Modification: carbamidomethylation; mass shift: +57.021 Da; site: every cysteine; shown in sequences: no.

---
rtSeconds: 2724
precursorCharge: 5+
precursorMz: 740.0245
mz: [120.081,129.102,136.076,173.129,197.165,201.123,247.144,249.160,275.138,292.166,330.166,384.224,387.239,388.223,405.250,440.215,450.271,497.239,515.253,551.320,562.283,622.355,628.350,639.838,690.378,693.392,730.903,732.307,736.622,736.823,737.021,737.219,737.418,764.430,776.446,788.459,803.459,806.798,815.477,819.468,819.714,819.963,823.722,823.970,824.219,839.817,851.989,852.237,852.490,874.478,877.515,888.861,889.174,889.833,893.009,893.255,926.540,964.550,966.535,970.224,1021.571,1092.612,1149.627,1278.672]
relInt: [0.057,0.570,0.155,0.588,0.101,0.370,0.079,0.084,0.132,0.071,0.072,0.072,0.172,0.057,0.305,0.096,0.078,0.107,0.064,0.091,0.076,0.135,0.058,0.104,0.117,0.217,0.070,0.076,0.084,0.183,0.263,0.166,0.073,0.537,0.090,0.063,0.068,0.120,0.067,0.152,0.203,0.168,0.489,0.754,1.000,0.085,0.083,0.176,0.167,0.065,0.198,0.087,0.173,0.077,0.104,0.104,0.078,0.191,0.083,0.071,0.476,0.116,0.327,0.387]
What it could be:
#1 KYIPGTKMIFVGIKKKEERADLIAYLKKATNE (strong)
Mods: none; Calculated mass: 3695.0848 Da; Precursor mass error: +0.4 ppm; Share of listed intensity explained: 21%; Source protein: Cytochrome c (CYCS, P99999); Species: Homo sapiens
Matched peaks:
120.08,Imm-F
136.08,Imm-Y
275.14,b2-NH3
292.17,b2
384.22,y10 3+
387.24,b3-H2O
388.22,b3-NH3
405.25,b3
562.28,y5
690.38,y6
736.62,precursor-NH3 5+
736.82,precursor-NH3 5+ isotope
737.02,precursor-NH3 5+ 2nd isotope
737.22,precursor-NH3 5+ 3rd isotope
788.46,b7
803.46,y7
806.80,y21 3+
839.82,y22 3+
926.54,y24 3+
966.54,y8
970.22,y25 3+

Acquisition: The analysed material came from Homo sapiens. Fragmentation | HCD.